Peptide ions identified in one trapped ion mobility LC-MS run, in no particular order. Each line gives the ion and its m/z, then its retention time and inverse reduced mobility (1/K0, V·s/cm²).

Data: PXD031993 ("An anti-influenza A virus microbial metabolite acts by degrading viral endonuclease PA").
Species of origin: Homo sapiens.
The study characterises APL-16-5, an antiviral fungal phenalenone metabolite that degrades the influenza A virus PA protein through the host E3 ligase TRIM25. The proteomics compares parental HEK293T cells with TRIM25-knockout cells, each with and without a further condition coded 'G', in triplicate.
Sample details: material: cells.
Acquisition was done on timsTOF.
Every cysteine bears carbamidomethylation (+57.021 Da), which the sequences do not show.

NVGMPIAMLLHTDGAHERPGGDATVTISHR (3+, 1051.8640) RT 53.3 min; 1/K0 = 1.155
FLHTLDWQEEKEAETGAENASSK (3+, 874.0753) RT 37.0 min; 1/K0 = 0.998
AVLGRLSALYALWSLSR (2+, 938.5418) RT 87.6 min; 1/K0 = 1.242
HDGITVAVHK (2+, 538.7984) RT 9.5 min; 1/K0 = 0.888
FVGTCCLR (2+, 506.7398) RT 22.3 min; 1/K0 = 0.845
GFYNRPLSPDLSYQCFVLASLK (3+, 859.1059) RT 77.5 min; 1/K0 = 0.990
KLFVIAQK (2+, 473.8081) RT 25.6 min; 1/K0 = 0.829
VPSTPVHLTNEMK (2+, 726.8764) RT 27.7 min; 1/K0 = 1.019
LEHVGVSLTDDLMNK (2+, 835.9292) RT 47.1 min; 1/K0 = 1.099
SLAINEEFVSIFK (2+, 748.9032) RT 79.9 min; 1/K0 = 1.039
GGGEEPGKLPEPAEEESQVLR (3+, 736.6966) RT 37.6 min; 1/K0 = 0.896
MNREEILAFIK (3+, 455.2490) RT 54.9 min; 1/K0 = 0.767
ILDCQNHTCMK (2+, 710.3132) RT 10.1 min; 1/K0 = 1.005
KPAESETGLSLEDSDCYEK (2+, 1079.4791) RT 27.4 min; 1/K0 = 1.226
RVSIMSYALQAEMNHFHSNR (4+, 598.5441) RT 50.3 min; 1/K0 = 0.880
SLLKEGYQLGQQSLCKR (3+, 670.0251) RT 52.8 min; 1/K0 = 0.905